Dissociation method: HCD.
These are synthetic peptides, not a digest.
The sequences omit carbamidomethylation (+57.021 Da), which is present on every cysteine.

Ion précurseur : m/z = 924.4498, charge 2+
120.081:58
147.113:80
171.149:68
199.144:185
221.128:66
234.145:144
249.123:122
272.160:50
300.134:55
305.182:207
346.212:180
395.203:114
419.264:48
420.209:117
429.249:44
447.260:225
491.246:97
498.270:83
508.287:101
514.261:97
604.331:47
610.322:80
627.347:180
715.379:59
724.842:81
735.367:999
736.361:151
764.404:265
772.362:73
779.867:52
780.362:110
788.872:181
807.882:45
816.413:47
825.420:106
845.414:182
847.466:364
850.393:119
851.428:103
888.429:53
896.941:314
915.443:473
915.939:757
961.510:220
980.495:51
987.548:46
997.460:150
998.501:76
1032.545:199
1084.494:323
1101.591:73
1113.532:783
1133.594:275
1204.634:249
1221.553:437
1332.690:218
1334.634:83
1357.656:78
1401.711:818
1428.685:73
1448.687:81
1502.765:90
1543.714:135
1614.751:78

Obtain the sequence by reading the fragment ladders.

Taking the precursor at m/z 924.4498 with its charge of 2+, we get a neutral mass of 1846.885 Da.

For the y series, read from the C-terminus and start from water plus a proton (19.018):
y1 147.113: +128.095 = K
y2 234.145: +87.032 = S
y3 305.182: +71.037 = A
y4 420.209: +115.027 = D
y5 491.246: +71.037 = A
y7 735.367: +244.121 = a mass that would fit F + P, or L/I + M
y8 850.393: +115.026 = D
y9 997.460: +147.067 = F
y10 1084.494: +87.034 = S
y11 1221.553: +137.059 = H
y12 1334.634: +113.081 = L/I
y13 1448.687: +114.053 = N
Beyond the last y ion, up to the whole peptide (MH+): 399.21 = residues not identified by this step

b series | from N-terminus | start H+ (1.007):
b ion 272.160: +271.153 = residues not identified by this step
b ion 514.261: +242.101 = a mass that would fit N + Q
b ion 627.347: +113.086 = L/I
b ion 764.404: +137.057 = H
b ion 851.428: +87.024 = S
b ion 998.501: +147.073 = F
b ion 1113.532: +115.031 = D
b ion 1357.656: +244.124 = a mass that would fit F + P, or L/I + M
b ion 1428.685: +71.029 = A
b ion 1543.714: +115.029 = D
b ion 1614.751: +71.037 = A
Taking water and the last b ion from MH+ leaves 215.13 = a mass that would fit K + S

Joining the ladders at b 272.160 and y 1448.687: 128.05 = Q

Together the steps give (271.153 Da)QNLHSFD(244.124 Da)ADASK, with each open stretch written as its mass. Mass does not tell L from I, so L stands for either.

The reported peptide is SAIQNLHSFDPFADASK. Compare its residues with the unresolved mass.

SAI weighs 271.153, for the gap of 271.153.
PF weighs 244.121, for the gap of 244.124.
Its calculated mass is 1846.885 Da, and the precursor gives 1846.885.

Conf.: 99%
Identified fragments:
- Imm-F, 120.081
- y(1), 147.113
- y(2), 234.145
- b(3), 272.160
- y(3), 305.182
- y(4), 420.209
- y(5), 491.246
- b(5), 514.261
- b(6)-17, 610.322
- b(6), 627.347
- y(13)(2+), 724.842
- y(7), 735.367
- b(7), 764.404
- b(14)(2+), 772.362
- y(14)-18(2+), 779.867
- y(14)-17(2+), 780.362
- y(14)(2+), 788.872
- b(15)(2+), 807.882
- y(15)(2+), 845.414
- y(8), 850.393
- b(8), 851.428
- parent-18(2+), 915.443
- parent-17(2+), 915.939
- b(9)-18, 980.495
- y(9), 997.460
- b(9), 998.501
- y(10), 1084.494
- b(10), 1113.532
- y(11), 1221.553
- y(12), 1334.634
- b(12), 1357.656
- b(13), 1428.685
- y(13), 1448.687
- b(14), 1543.714
- b(15), 1614.751